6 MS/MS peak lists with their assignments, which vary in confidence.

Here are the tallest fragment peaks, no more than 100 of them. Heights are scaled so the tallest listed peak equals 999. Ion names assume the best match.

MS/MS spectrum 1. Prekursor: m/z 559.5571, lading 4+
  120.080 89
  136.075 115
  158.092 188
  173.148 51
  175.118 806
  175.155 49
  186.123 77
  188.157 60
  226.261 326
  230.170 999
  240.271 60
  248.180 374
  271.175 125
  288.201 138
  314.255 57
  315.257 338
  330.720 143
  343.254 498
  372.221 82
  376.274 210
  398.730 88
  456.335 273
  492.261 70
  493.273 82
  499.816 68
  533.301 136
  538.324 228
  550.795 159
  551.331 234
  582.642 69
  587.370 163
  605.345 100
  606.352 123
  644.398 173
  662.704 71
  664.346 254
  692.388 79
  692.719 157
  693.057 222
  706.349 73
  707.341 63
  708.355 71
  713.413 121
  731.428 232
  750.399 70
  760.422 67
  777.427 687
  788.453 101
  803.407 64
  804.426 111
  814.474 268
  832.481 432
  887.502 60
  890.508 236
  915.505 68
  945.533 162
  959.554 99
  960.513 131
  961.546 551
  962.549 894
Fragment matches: none made
Best match: none found

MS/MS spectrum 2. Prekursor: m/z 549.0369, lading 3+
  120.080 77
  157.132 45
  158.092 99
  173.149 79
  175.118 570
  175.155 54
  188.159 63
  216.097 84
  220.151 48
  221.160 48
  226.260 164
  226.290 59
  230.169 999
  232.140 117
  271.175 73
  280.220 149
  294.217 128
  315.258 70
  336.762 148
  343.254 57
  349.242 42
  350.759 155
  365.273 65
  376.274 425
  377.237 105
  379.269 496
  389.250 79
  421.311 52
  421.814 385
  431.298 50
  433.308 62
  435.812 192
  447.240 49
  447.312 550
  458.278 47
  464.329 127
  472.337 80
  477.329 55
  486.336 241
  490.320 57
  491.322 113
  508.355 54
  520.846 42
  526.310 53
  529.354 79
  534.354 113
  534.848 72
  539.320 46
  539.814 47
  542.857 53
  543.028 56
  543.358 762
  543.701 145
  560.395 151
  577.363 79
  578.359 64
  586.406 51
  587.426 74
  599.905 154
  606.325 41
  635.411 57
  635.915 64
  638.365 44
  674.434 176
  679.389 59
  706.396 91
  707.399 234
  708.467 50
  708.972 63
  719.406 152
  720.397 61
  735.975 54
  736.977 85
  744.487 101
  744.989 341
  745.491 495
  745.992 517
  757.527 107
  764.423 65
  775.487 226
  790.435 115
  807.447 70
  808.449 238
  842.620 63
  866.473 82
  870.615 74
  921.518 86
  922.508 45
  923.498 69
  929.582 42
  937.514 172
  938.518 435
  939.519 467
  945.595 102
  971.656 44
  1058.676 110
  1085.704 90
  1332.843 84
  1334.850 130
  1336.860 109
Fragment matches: none made
Best match: not identified

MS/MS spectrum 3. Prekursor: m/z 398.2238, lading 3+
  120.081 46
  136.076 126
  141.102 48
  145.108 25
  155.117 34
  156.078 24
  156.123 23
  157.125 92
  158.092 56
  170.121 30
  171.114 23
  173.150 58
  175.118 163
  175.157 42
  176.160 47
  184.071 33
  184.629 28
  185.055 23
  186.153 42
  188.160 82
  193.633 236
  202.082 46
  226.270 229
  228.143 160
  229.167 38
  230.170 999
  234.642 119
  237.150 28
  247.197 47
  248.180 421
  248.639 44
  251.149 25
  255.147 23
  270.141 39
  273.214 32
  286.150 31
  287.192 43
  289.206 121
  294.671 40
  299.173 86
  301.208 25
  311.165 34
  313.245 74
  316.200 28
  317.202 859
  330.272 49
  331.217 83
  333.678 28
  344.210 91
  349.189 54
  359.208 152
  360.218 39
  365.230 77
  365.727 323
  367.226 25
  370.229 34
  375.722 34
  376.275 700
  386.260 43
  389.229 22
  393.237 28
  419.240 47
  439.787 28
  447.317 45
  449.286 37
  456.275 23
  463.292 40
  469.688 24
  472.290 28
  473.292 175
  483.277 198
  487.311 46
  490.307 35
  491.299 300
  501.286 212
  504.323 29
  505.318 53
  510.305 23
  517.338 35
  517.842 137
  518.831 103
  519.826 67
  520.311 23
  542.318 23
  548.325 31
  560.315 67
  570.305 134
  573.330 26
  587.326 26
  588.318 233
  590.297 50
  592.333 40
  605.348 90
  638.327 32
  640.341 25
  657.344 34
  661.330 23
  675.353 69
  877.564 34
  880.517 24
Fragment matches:
230.170: intact tag
237.150: y2-H2O++
289.206: a1
317.202: b1
376.275: y1
386.260: a2
473.292: a3
483.277: b3-H2O
491.299: y2
501.286: b3
570.305: b4-H2O
588.318: b4
605.348: y3
675.353: y4-NH3
Best match: (tmt)-SPSSNDK(tmt)
Match confidence: 75%

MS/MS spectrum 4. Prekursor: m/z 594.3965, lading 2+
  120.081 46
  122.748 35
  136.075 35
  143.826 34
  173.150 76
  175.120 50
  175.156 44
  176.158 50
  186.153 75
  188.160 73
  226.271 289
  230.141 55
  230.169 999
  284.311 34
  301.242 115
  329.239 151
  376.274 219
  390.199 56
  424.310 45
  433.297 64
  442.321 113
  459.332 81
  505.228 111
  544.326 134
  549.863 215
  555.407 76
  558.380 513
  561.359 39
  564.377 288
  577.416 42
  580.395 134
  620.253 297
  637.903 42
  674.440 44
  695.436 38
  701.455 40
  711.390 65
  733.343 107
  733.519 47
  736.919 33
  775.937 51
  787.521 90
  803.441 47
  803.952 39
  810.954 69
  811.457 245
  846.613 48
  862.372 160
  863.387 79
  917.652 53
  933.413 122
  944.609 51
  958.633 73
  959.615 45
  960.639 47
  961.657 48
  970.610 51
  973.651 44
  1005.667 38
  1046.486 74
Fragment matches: none made
Best match: no reliable match

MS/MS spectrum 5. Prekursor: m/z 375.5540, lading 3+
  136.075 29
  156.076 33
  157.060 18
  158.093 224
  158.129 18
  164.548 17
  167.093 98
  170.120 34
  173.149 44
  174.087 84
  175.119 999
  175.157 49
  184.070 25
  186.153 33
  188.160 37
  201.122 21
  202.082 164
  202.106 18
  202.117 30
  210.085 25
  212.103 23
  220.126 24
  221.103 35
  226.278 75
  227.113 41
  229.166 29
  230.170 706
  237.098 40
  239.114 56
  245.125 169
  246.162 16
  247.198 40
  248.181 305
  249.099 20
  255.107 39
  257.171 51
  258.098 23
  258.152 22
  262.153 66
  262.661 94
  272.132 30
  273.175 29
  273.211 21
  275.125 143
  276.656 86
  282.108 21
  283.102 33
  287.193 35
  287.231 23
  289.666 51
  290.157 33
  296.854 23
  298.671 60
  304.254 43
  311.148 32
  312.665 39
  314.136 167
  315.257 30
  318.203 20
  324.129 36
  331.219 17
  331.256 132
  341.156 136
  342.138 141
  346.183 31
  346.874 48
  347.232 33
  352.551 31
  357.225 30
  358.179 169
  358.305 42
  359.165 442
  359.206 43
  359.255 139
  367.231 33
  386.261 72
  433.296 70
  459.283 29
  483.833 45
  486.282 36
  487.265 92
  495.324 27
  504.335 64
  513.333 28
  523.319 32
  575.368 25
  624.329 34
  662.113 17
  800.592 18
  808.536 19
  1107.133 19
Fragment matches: none made
Best match: no peptide assigned

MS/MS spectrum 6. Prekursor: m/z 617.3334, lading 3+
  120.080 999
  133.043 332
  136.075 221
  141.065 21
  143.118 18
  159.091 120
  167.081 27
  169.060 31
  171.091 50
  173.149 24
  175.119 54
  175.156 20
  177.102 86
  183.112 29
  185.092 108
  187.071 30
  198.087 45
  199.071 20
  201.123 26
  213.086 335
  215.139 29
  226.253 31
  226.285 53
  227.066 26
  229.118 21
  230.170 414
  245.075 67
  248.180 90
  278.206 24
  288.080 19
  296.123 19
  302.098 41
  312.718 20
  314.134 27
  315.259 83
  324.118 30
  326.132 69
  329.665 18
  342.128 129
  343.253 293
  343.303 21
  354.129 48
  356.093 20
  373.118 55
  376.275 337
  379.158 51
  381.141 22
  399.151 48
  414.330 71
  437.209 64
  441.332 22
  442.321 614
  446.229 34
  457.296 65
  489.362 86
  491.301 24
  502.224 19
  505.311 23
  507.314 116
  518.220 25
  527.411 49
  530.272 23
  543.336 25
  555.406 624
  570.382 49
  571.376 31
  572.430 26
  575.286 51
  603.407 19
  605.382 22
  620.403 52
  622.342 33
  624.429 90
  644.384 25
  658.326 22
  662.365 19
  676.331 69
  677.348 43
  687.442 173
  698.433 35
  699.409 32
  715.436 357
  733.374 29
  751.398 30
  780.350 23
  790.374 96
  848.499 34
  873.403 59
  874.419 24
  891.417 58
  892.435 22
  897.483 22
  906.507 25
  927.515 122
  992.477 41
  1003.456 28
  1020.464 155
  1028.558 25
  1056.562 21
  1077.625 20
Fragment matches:
159.091: immonium W
230.170: intact tag
376.275: y1
457.296: b2
507.314: y2
570.382: b3
622.342: y3
698.433: b4
733.374: y4-H2O
Best match: (tmt)-NLLQQSWEDMK(tmt)
Match confidence: 60%

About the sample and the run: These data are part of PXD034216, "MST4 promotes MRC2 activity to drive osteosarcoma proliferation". Origin (species): Homo sapiens. Sample details: strain: SaOS-2; material: osteosarcoma cells; tmt mix: MST4 overexpression and empty vector control, three replicates each. Digestion enzyme: trypsin. Mass spectrometer Orbitrap Fusion, fragmentation HCD.